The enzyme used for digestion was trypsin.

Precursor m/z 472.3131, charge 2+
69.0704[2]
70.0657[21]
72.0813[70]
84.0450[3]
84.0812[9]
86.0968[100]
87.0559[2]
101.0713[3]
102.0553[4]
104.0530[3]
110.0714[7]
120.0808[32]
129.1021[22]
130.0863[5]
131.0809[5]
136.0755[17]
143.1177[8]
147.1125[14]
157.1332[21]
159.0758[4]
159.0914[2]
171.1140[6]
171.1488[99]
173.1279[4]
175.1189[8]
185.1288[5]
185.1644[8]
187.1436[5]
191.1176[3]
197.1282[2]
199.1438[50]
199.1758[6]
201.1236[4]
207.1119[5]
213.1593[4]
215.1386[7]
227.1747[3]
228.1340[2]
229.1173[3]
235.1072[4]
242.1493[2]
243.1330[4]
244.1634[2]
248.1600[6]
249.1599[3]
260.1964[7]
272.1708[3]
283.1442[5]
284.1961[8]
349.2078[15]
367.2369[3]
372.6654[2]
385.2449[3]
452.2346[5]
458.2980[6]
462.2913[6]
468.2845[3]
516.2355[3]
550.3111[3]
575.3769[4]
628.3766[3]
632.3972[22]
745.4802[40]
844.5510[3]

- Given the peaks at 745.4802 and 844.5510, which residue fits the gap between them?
  The match is valine (V): gap 99.0708, residue mass 99.0684.

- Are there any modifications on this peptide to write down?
  None.

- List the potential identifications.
  VVLGLITTK (confidence 0.99)

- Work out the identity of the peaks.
  y1+ +K: 147.11
y2+ +T: 248.16
y3+ +T: 349.21
y4+ +I: 462.29
y5+ +L: 575.38
y6+ +G: 632.40
y7+ +L: 745.48
y8+ +V: 844.55
b2+ +VV: 199.14
y1-H2O+: 129.10
y1-NH3+: 130.09
a2+: 171.15
internal LG-CO: 143.12
internal LG: 171.11
internal VL-CO: 185.16
internal IT-CO: 187.14
internal IT-H2O: 197.13
internal VL: 213.16
internal IT: 215.14
internal LI: 227.17
internal LGL: 284.20
internal GLIT: 385.24
immonium V: 72.08
immonium K-NH3: 84.08
immonium L/I: 86.10